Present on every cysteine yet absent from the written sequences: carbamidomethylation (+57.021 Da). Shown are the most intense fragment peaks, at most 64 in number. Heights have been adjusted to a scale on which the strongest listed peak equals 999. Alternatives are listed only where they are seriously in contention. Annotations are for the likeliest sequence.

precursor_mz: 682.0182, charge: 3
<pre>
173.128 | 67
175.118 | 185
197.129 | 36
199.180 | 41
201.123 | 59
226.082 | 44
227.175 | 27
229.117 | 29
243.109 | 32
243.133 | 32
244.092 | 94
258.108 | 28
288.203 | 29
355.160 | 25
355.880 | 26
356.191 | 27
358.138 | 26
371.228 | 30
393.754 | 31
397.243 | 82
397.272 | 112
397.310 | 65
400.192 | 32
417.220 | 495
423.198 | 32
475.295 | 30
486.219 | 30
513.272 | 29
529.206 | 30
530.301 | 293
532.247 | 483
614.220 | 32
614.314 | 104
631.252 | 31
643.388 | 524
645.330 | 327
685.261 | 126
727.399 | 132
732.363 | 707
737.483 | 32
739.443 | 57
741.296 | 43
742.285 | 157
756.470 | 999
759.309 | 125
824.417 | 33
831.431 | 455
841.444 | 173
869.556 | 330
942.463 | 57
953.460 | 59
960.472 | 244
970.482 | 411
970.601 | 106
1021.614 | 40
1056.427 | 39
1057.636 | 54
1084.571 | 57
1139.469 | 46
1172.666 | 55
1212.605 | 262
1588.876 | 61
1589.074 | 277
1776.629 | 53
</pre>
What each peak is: 756.47 y6, 643.39 y5, 869.56 y7, 530.30 y4, 175.12 y1, 742.29 b7-NH3, 685.26 b6-NH3, 759.31 b7, 970.60 y8, 739.44 y6-NH3, 1172.67 y10, 1057.64 y9, 741.30 b7-H2O, 1056.43 b10-H2O, 243.11 internal NAG, 614.22 b5-NH3, 631.25 b5, 288.20 y2, 513.27 y4-NH3, 356.19 internal LNQ, 358.14 internal DNAG
Rank 1: QLCDNAGLDSTIILNQLR (99%)
Molecular formula: C85H146N26O30S | Calculated mass: 2043.0419 Da | Share of listed intensity explained: 38% | Cleavages seen: 11 of 17 | Organism: Schistosoma mansoni
Probably co-isolated: KLEQDINELEVSLDGANR, 3+, precursor 681.68. Ions: 371.23 b3, 417.22 y4, 532.25 y5, 614.31 b5, 645.33 y6, 727.40 b6, 732.36 y7, 831.43 y8, 841.44 b7, 960.47 y9, 970.48 b8, 1212.61 b10

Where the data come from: Source organism: Schistosoma mansoni. Recorded for this sample: material: esophageal fragment of adult worm; time: adult, 45 days after mouse infection. Proteins were subjected to digestion with trypsin. Spectra from Q Exactive HF.